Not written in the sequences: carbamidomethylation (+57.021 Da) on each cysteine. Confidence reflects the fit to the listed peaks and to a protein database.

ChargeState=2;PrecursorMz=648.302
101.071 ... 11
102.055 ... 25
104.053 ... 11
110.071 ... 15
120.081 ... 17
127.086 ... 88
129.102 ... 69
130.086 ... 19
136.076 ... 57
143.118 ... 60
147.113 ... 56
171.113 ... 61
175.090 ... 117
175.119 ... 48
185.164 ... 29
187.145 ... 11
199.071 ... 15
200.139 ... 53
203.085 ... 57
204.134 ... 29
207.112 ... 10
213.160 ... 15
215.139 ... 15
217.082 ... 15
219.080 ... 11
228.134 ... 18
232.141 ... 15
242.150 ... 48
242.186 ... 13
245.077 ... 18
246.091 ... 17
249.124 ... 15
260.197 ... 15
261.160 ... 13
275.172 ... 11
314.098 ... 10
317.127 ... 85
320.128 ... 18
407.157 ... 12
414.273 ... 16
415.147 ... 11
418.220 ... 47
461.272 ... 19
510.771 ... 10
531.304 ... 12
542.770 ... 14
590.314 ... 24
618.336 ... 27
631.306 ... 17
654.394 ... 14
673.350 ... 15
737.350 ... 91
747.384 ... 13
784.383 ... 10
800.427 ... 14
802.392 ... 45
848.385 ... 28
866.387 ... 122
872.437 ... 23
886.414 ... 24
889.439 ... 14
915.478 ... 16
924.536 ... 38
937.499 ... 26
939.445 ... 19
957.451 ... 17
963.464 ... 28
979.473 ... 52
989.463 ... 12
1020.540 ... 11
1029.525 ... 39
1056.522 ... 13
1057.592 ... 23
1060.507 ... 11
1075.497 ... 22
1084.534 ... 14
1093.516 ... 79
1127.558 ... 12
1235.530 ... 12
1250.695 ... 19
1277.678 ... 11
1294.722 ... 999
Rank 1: AMNLEM[Oxidation]ESNLK, probability 0.99
Molecular formula: C52H90N14O20S2
Share of listed intensity explained: 30%
Bond coverage: 8 of 10
Neutral mass: 1294.589 Da
Order not fixed by the main ion series: A1-M2, S8-N9
Ions assigned:
immonium E	102.055
immonium M	104.053
y1-H2O	129.102
y1-NH3	130.086
y1	147.113
a2	175.090
b2	203.085
y2-H2O	242.186
y2	260.197
b3	317.127
y4	461.272
y5	590.314
y6-CH4SO	673.350
y6	737.350
y7-CH4SO	802.392
y7-H2O	848.385
y7	866.387
y8-CH4SO	915.478
y8	979.473
y9-CH4SO	1029.525
y9	1093.516

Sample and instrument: Species sampled: Nicotiana benthamiana. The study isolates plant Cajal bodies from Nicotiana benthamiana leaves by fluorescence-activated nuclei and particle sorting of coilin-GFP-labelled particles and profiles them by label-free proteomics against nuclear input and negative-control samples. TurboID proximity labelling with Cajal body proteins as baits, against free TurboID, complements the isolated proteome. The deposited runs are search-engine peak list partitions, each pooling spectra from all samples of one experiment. Sample conditions: material: leaf nuclear fractions and isolated Cajal bodies; extract: fluorescence-activated sorted nuclei and particles, crosslink reversed; method: label-free, Orbitrap Exploris 480, top20 HCD; pooled peak list. For digestion, trypsin was used. Note that fragments of known charge are reported as if singly charged.